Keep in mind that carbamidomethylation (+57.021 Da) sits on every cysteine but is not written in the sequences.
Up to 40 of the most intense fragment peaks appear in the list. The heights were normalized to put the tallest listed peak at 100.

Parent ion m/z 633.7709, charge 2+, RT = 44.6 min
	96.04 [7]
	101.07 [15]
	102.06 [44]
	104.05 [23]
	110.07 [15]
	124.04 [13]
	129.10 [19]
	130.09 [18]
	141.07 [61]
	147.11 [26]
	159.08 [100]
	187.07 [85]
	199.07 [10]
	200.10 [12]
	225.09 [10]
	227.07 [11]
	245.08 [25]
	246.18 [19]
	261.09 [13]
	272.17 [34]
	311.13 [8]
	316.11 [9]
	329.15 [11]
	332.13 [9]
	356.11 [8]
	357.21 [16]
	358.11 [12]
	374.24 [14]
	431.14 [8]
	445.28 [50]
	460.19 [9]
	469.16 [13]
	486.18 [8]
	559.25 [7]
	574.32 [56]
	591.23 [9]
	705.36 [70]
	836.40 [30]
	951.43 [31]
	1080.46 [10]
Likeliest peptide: GEEDMMEAQVK, confident
Precursor mass error: +0.4 ppm | Explained intensity: 78% | Protein match: T-complex protein 1 subunit theta (cct8, A0A8C4F819) | Location: 317-327 | Organism: Dicentrarchus labrax | Order taken from the database: G1-E2
Peak labels:
y1	147.11
y2	246.18
y3	374.24
y4	445.28
y5	574.32
y6	705.36
y7	836.40
y8	951.43
y9	1080.46
b2	187.07
b3	316.11
b4	431.14
y1-H2O	129.10
y1-NH3	130.09
y3-NH3	357.21
a2	159.08
internal AQ	200.10
internal ED-H2O	227.07
internal ED	245.08
internal ME	261.09
internal EAQ-H2O	311.13
internal EAQ	329.15
internal MEA	332.13
internal MEAQ	460.19
imm. Q	101.07
imm. E	102.06
imm. M	104.05

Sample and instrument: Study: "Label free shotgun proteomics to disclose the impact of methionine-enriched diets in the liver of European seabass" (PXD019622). The origin of the sample is Dicentrarchus labrax. Conditions of this sample: material: liver; time: 85 days of feeding. Digestion was done with trypsin. The spectra were recorded on Q Exactive.